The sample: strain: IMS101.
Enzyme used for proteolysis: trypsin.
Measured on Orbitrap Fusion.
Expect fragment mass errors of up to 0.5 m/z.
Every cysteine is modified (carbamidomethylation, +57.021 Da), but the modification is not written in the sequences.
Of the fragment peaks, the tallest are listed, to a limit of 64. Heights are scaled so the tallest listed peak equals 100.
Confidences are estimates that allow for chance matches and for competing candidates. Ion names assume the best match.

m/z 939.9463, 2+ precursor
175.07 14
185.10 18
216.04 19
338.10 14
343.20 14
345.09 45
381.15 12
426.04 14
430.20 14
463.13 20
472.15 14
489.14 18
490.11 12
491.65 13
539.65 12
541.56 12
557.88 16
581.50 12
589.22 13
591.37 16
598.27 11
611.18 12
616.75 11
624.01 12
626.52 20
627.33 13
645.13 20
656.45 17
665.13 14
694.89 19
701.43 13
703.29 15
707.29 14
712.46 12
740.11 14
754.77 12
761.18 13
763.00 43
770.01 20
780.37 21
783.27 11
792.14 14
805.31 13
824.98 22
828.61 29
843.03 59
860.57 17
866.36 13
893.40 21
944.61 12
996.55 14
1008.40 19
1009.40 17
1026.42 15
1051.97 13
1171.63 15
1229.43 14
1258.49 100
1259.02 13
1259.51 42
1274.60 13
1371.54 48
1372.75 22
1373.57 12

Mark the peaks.
175.07: y1 +R | 338.10: y2 +Y | 780.37: y6 | 893.40: y7 +I | 1008.40: y8 +D | 1171.63: y9 +Y | 1258.49: y10 +S | 1371.54: y11 +I | 216.04: b2 +TN | 345.09: b3 +E

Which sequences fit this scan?
TNEYISYDINNTLYR
Confidence: 99%